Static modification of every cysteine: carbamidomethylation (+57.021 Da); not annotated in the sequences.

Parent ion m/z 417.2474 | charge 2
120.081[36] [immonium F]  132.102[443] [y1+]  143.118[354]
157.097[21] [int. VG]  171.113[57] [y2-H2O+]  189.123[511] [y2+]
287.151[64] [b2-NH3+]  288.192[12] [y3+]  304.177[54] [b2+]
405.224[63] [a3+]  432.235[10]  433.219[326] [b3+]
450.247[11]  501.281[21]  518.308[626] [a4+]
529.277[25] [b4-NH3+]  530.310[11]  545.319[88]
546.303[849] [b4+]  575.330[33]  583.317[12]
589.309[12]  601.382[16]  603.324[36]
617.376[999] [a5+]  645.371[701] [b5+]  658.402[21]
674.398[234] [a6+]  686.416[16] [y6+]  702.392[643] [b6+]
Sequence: FREIVGL
P(correct): 99%
Calculated monoisotopic mass: 832.4807 Da
Precursor error: -0.5 ppm
Backbone bonds with an ion: 6 of 6

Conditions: The protein sample was treated with trypsin for digestion. Acquisition was done on Orbitrap Exploris 480.